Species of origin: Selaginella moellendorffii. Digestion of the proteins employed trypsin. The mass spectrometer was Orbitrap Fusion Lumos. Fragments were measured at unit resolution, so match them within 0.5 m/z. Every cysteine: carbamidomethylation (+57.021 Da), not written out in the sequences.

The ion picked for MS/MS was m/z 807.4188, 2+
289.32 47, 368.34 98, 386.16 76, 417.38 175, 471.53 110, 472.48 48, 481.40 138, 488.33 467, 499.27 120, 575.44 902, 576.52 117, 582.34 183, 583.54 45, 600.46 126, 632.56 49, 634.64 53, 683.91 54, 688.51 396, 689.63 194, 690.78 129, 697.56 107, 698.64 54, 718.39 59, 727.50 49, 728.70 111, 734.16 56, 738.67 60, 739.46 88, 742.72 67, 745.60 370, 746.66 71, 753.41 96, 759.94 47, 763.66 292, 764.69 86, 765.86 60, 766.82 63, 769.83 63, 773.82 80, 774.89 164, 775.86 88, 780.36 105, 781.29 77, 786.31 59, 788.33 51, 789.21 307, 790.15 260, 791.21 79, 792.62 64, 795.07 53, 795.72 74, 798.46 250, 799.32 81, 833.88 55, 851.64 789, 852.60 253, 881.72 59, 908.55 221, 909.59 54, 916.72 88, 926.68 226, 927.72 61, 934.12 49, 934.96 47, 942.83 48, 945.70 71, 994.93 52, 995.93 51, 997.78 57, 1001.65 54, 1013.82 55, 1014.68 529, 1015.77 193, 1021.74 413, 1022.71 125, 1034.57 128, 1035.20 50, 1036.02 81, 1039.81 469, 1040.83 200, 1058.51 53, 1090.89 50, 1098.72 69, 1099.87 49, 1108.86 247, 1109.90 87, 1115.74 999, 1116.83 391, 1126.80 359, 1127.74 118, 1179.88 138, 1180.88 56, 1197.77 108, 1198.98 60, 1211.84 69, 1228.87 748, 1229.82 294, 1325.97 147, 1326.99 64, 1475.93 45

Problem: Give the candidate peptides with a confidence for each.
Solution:
1. GTAGVITYYLSAQNR (99%)

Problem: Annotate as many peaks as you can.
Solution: 289.32: y2; 417.38: y3; 488.33: y4; 575.44: y5; 688.51: y6; 851.64: y7; 1014.68: y8; 1115.74: y9; 1228.87: y10; 728.70: y13^2+; 600.46: b7; 763.66: b8; 926.68: b9; 1039.81: b10; 1126.80: b11; 1197.77: b12; 1325.97: b13; 1211.84: y10-NH3; 368.34: b5-H2O; 481.40: b6-H2O; 745.60: b8-H2O; 908.55: b9-H2O; 1021.74: b10-H2O; 1179.88: b12-H2O; 471.53: a6; 798.46: precursor-H2O^2+; 576.52: y5 isotope; 689.63: y6 isotope; 746.66: b8-H2O isotope; 764.69: b8 isotope; 852.60: y7 isotope; 909.59: b9-H2O isotope; 927.72: b9 isotope; 1015.77: y8 isotope; 1022.71: b10-H2O isotope; 1040.83: b10 isotope; 1116.83: y9 isotope; 1127.74: b11 isotope; 1180.88: b12-H2O isotope; 1229.82: y10 isotope; 1326.99: b13 isotope

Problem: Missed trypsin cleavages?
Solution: Count: 0.

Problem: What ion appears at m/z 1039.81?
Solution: The annotation at m/z 1039.81 is b10, which stands for the first 10 residues (GTAGVITYYL), charge 1+.

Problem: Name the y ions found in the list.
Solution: y2, y3, y4, y5, y6, y7, y8, y9, y10 and y13.